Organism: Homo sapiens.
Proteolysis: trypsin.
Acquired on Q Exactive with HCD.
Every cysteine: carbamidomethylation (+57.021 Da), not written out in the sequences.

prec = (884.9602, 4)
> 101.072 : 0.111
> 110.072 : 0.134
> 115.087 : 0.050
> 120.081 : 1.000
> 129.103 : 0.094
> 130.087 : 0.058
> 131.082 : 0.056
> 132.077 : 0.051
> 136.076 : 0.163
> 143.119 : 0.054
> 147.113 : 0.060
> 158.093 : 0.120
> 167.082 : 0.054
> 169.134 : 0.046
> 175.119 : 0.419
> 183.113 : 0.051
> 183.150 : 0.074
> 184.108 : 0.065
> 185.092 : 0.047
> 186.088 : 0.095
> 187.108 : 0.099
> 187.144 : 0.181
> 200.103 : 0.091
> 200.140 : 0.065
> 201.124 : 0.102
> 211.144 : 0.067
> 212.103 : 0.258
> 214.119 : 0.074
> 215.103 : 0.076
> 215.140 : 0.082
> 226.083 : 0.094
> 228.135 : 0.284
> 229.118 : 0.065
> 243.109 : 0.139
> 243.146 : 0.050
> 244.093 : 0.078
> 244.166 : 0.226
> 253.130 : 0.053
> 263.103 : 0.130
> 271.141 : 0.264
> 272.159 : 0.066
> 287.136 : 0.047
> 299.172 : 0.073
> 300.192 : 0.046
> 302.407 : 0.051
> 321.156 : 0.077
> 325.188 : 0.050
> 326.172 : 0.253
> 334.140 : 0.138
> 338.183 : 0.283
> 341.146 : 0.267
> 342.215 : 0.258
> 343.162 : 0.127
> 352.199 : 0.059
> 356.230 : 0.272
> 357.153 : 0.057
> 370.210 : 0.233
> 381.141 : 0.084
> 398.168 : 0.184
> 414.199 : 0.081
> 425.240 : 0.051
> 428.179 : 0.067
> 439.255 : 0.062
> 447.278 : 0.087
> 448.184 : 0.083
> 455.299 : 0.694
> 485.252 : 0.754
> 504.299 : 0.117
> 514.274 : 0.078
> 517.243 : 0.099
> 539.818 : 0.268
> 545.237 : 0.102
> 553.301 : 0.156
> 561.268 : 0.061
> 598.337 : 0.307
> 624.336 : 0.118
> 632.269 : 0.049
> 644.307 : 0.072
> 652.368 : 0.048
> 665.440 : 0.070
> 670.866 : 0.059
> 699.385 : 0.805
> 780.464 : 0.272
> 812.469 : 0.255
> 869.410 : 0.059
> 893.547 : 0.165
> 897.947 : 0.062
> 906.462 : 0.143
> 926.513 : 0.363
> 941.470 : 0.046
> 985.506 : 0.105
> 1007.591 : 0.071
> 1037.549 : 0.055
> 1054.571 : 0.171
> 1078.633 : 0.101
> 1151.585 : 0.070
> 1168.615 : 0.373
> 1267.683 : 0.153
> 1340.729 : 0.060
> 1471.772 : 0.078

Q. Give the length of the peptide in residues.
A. Length: 30 residues.

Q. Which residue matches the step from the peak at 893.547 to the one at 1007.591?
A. The residue matching the gap of 114.044 is asparagine (N), residue mass 114.043.

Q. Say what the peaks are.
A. 175.119: y1, 338.183: y2, 485.252: y3, 598.337: y4, 699.385: y5, 812.469: y6, 926.513: y7, 1054.571: y8, 1168.615: y9, 1267.683: y10, 1471.772: y12, 906.462: y15++, 356.230: b2, 455.299: b3, 665.440: b5, 780.464: b6, 893.547: b7, 447.278: b7++, 1007.591: b8, 504.299: b8++, 1078.633: b9, 539.818: b9++, 1340.729: b11, 670.866: b11++, 158.093: y1-NH3, 321.156: y2-NH3, 1037.549: y8-NH3, 1151.585: y9-NH3, 897.947: y15-NH3++, 941.470: y16-NH3++, 167.082: int. SP-H2O, 183.150: int. PL-CO, 184.108: int. PN-CO, 185.092: int. SP, 186.088: int. NA, 187.108: int. DV-CO, 187.144: int. IT-CO, 200.103: int. QA, 200.140: int. LN-CO, 201.124: int. LD-CO, 211.144: int. PL, 212.103: int. PN, 214.119: int. VN, 215.103: int. DV, 215.140: int. IT, 226.083: int. NE-H2O, 228.135: int. LN, 229.118: int. LD, 243.109: int. NQ, 244.093: int. NE, 263.103: int. FD, 287.136: int. QAS, 299.172: int. LNA, 326.172: int. PLD, 334.140: int. AFD, 341.146: int. PNE, 342.215: int. K(+114.04)V, 343.162: int. DLN, 357.153: int. NQN, 398.168: int. PNEG, 414.199: int. DLNA, 425.240: int. VPLD, 428.179: int. SPNE, 439.255: int. PLDL, 448.184: int. NAFD, 545.237: int. PNEGF, 553.301: int. PLDLN, 624.336: int. PLDLNA, 644.307: int. PNEGFV, 101.072: Q immonium, 120.081: F immonium, 136.076: Y immonium

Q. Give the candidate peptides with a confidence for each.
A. LK(+114.04)VPLDLNAFDVQASPNEGFVNQNITIFYR
How sure: 99%

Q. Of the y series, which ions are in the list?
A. y1, y2, y3, y4, y5, y6, y7, y8, y9, y10, y12 and y15.

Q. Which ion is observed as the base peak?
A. The signal at m/z 120.081 is annotated F immonium: the immonium ion of phenylalanine.

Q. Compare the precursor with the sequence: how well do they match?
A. The error is +0.5 ppm, given a calculated m/z of 884.9598.

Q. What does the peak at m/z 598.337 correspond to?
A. m/z 598.337 corresponds to y4, i.e. the last 4 residues (IFYR), charge 1+.